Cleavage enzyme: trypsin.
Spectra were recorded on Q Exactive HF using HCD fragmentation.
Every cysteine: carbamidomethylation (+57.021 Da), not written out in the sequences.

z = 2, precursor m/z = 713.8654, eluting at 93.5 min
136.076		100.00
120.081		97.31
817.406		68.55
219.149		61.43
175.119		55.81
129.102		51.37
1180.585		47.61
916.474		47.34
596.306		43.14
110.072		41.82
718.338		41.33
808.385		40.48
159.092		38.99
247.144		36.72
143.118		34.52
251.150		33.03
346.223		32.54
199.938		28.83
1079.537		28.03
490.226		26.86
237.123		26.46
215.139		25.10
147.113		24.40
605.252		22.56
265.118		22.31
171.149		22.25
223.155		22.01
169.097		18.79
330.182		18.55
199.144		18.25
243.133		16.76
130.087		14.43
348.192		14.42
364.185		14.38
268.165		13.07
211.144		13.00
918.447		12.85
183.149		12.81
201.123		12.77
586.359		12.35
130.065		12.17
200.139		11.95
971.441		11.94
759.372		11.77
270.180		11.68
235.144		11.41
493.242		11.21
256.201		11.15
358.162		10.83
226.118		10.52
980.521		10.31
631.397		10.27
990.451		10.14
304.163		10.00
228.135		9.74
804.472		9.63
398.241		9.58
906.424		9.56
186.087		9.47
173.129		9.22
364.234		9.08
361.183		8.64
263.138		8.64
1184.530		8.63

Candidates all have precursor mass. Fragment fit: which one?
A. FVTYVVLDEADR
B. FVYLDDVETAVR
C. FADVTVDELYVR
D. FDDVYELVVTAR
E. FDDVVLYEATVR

Option A, FVTYVVLDEADR. How many b and y ions match? 11 for A, 3 for B, 1 for C, 1 for D and 1 for E.

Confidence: 0.99
Peak labels: F immonium at 120.081, Y immonium at 136.076, internal VV-CO at 171.149, internal VT-CO at 173.129, y1 at 175.119, internal VV at 199.144, internal VT at 201.123, a2 at 219.149, internal YV-CO at 235.144, internal TY-CO at 237.123, b2 at 247.144, internal YV at 263.138, internal TY at 265.118, b3-H2O at 330.182, b3 at 348.192, internal LDE at 358.162, y3 at 361.183, internal VTY at 364.185, y4 at 490.226, b4-H2O at 493.242, y5 at 605.252, y6 at 718.338, b7-H2O at 804.472, y7 at 817.406, y8 at 916.474, y9 at 1079.537, y10 at 1180.585